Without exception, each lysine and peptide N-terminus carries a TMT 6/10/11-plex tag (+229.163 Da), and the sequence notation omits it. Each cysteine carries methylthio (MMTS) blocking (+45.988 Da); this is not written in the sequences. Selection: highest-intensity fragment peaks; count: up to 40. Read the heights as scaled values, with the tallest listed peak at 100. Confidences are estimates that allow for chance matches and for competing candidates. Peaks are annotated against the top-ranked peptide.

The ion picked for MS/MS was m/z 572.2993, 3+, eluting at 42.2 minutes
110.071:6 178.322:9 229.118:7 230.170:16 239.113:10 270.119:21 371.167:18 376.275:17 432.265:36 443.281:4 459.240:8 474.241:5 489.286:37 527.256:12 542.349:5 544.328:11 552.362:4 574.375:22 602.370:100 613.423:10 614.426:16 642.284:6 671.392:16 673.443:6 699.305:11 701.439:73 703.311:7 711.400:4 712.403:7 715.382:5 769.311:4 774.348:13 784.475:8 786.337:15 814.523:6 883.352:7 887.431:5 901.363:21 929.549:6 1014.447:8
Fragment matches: H immonium = 110.071, LD internal = 229.118, whole tag = 230.170, TH internal = 239.113, y2 = 270.119, y3 = 371.167, b2 = 432.265, b3 = 489.286, y5 = 527.256, a4 = 574.375, b4 = 602.370, y6 = 642.284, a5 = 673.443, y7 = 699.305, b5 = 701.439, y8-NH3 = 769.311, y8 = 786.337, b6 = 814.523, y9-H2O = 883.352, y9 = 901.363, b7 = 929.549, y10 = 1014.447
Peptide matches:
* TTGIVLDSGDGVTHN, 0.99
PTMs: only the fixed ones
Molecular formula: C69[13C]4H120N19[15N]O27
Calculated mass: 1713.8736 Da
Measured neutral mass: 1713.876 Da

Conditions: Organism(s): Mus musculus. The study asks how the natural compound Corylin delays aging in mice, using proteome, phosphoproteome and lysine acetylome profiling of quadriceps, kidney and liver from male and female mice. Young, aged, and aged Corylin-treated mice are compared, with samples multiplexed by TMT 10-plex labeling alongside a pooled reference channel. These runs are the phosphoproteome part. Sample conditions: strain: C57BL/6J; material: quadriceps muscle; extract: TiO2 phosphopeptide enrichment (acetyl-lysine flow-through); sex: female; mixed groups: young, aged, aged + Corylin, pooled reference. The proteins had been digested by trypsin. Which instrument? Orbitrap Fusion Lumos.